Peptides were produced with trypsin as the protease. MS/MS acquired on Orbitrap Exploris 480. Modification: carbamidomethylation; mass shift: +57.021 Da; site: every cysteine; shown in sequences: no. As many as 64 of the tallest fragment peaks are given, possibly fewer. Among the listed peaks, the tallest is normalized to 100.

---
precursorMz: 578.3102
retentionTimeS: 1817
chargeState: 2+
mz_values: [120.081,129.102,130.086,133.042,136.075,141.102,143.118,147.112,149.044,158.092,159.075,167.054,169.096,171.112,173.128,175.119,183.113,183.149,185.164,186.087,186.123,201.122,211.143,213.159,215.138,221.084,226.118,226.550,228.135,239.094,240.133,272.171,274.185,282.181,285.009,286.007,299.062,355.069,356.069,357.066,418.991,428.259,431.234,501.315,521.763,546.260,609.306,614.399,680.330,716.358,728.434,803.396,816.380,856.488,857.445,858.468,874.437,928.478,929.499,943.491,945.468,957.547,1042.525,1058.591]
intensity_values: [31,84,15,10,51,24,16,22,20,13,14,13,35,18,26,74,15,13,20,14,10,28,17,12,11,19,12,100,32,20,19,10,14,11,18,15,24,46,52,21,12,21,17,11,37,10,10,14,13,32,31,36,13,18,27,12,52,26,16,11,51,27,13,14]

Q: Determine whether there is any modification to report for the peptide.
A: No.

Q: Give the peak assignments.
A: 158.092 -> y1-NH3+ | 175.119 -> y1+ | 228.135 -> b2+ | 274.185 -> y2+ | 428.259 -> y4+ | 521.763 -> y11++ | 857.445 -> y9+ | 928.478 -> y10+ | 1042.525 -> y11+

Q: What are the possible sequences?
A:
#1 LNAGGDTVPGVR - strong

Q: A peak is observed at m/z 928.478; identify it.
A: m/z 928.478: y10+, the last 10 residues (AGGDTVPGVR), charge 1+.